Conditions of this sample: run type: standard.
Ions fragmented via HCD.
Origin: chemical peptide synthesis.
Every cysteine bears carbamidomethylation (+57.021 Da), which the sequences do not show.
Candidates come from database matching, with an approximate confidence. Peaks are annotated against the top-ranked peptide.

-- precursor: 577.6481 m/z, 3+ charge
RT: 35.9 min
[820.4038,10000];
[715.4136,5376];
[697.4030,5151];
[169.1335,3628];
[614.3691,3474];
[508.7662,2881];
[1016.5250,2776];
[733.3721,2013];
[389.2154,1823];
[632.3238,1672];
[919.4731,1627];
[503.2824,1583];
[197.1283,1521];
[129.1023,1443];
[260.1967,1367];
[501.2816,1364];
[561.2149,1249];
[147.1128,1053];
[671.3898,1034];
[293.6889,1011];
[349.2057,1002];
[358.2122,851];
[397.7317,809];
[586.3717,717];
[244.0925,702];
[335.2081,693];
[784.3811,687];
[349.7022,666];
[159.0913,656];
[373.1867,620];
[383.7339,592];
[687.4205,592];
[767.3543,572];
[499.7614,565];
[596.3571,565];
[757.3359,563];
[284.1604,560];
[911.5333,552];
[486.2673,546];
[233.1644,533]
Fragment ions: 147.1128 is y1 +K, 260.1967 is y2 +I, 503.2824 is y4 +NE, 632.3238 is y5 +E, 733.3721 is y6 +T, 820.4038 is y7 +S, 919.4731 is y8 +V, 1016.5250 is y9 +P, 508.7662 is y9^2+, 501.2816 is b4, 614.3691 is b5 +L, 715.4136 is b6 +T, 358.2122 is b6^2+, 911.5333 is b8 +PV, 129.1023 is y1-18, 499.7614 is y9-18^2+, 596.3571 is b5-18, 697.4030 is b6-18, 349.2057 is b6-18^2+, 397.7317 is b7-18^2+, 586.3717 is a5, 687.4205 is a6, 169.1335 is int PV-28, 197.1283 is int PV, 244.0925 is int EN, 284.1604 is int PVS, 373.1867 is int SVW, 486.2673 is int SVWL, 159.0913 is imm(W)
Peptide: KSVWLTPVSTENEIK
Certainty: very high, 99%
Formula: C78H127N19O25
Mass error: -1.5 ppm
Share of listed intensity explained: 86%
Observed mass: 1729.922 Da
Order not shown by the fragments: K1-W4, N12-E13